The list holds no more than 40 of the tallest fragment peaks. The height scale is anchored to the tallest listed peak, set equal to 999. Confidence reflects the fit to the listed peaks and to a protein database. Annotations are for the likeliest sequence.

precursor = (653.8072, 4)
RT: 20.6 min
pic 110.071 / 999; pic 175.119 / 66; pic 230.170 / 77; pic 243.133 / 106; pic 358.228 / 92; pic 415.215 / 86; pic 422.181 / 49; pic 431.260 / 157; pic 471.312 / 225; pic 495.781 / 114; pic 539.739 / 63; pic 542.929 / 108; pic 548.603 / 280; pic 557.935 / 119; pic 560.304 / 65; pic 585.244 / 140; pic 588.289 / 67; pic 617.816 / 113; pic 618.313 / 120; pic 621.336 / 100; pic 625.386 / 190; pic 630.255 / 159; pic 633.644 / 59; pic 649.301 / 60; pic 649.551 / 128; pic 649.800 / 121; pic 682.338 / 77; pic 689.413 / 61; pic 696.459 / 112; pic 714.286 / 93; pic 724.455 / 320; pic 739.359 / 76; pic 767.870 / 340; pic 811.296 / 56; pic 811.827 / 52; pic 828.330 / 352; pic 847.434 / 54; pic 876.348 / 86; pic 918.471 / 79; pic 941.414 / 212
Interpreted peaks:
110.071  imm. H
828.330  y6
767.870  b12^2
724.455  b5
471.312  b2
941.414  y7
625.386  b4
630.255  y15^3
431.260  b6^2
585.244  y4
649.551  prec-NH3^4
649.800  prec-NH3^4 iso1
618.313  b9^2 iso1
557.935  b13^3
495.781  b7^2
617.816  b9^2
696.459  a5
714.286  y5
358.228  b1
876.348  y14^2
682.338  b10^2
230.170  intact tag
739.359  b11^2
175.119  y1
560.304  b8^2
539.739  y8^2
649.301  prec-H2O^4
633.644  b15^3
811.296  y6-NH3
811.827  y13^2
422.181  y3
Candidate sequences: {"[TMT6plex]-QIPGVHEEDENGHLNEYC[Carbamidomethyl]SR": "99%"}
Calculated monoisotopic mass: 2611.1924 Da | Matched intensity: 84% | Bond coverage: 17 of 19 | Precursor neutral mass: 2611.200 Da

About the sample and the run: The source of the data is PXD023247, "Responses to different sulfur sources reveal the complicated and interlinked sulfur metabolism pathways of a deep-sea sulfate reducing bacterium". Source species: Oceanidesulfovibrio marinus. The enzyme used for digestion was trypsin. Mass spectrometer Q Exactive Plus, fragmentation HCD.